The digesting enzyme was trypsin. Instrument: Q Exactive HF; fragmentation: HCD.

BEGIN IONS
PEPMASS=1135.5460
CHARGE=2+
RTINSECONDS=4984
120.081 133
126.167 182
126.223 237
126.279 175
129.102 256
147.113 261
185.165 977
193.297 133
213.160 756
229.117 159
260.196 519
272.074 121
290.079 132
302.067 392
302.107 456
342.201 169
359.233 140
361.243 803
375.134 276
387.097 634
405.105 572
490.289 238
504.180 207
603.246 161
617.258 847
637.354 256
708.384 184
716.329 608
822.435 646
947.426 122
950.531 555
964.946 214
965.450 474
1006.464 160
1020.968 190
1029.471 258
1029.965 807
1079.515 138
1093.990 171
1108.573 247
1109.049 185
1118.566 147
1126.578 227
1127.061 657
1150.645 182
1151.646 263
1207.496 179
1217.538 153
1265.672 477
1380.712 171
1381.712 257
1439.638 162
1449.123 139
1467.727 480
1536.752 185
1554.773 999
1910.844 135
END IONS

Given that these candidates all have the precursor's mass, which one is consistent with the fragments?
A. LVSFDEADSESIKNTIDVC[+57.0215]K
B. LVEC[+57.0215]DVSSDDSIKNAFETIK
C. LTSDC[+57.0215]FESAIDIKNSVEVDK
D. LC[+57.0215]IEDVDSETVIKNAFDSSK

B, peptide LVEC[+57.0215]DVSSDDSIKNAFETIK.

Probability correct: 99%
Peak identities: [(1554.77, "y14"), (185.17, "a2"), (617.26, "b5"), (361.24, "y3"), (213.16, "b2"), (822.44, "y7"), (387.10, "internal-EC[+57.0215]D-H2O"), (716.33, "b6"), (405.11, "internal-EC[+57.0215]D"), (950.53, "y8"), (260.20, "y2"), (1467.73, "y13"), (1265.67, "y11"), (965.45, "y17^2+i"), (375.13, "internal-C[+57.0215]DV"), (147.11, "y1"), (1029.47, "y18^2"), (1381.71, "y12+i"), (129.10, "y1-H2O"), (637.35, "y5"), (490.29, "y4"), (964.95, "y17^2"), (1020.97, "y18-NH3^2"), (1536.75, "y14-H2O"), (708.38, "y6"), (1150.65, "y10"), (1380.71, "y12"), (342.20, "b3"), (229.12, "internal-VE"), (120.08, "imm. F"), (290.08, "internal-EC[+57.0215]")]